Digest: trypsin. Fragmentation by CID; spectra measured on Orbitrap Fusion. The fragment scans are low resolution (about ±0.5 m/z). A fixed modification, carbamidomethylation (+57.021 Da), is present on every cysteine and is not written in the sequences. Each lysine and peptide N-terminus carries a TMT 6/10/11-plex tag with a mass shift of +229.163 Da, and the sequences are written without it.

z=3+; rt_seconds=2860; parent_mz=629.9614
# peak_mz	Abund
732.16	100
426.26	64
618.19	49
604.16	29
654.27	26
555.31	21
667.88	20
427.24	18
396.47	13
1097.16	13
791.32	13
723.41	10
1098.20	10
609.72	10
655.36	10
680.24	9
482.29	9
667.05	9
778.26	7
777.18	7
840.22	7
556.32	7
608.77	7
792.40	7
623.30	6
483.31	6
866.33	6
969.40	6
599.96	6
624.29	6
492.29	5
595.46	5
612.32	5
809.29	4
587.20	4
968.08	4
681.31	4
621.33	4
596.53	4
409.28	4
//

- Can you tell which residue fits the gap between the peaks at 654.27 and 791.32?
  The separation is 137.05, consistent with histidine (H) at residue mass 137.06.

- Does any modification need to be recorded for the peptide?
  None to report.

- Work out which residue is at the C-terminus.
  R = arginine.

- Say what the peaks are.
  426.26	y_4+
555.31	y_5+
654.27	y_6+
791.32	y_7+
396.47	y_7++
492.29	b_2+
623.30	b_3+
680.24	b_4+
840.22	b_5+
1097.16	b_7+
618.19	b_8++
667.05	b_9++
732.16	b_10++
608.77	b_8-H2O++
427.24	y_4+ isotope
556.32	y_5+ isotope
655.36	y_6+ isotope
681.31	b_4+ isotope
792.40	y_7+ isotope
1098.20	b_7+ isotope

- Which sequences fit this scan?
  DFMGCQEHVEPGPR 99%

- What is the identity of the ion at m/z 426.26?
  m/z 426.26 is identified as y_4+, representing the last 4 residues (PGPR), charge 1+.